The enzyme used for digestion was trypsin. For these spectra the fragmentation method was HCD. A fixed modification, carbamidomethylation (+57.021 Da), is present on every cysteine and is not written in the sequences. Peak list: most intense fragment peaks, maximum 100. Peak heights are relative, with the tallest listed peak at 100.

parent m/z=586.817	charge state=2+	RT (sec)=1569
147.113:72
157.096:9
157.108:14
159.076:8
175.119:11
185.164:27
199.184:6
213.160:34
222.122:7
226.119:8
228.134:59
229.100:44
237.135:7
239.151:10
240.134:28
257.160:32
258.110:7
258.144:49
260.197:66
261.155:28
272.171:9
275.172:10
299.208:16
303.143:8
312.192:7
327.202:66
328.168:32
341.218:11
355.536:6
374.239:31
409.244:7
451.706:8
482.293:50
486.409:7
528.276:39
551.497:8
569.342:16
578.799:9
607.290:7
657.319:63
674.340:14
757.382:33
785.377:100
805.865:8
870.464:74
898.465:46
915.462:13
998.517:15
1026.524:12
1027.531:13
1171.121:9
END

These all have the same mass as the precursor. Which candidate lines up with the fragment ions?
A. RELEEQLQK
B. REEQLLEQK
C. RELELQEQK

RELEEQLQK (A). b and y ions with a match: 7 for A, 4 for B and 5 for C.

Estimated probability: 0.98
Fragment assignments: 147.113 = y_1; 257.160 = y_2-H2O; 258.110 = internal-EQ; 258.144 = y_2-NH3; 275.172 = y_2; 528.276 = b_4; 657.319 = b_5; 757.382 = a_6; 785.377 = b_6; 870.464 = y_7-NH3; 898.465 = b_7; 998.517 = y_8-H2O; 1026.524 = b_8; 1027.531 = b_8 iso1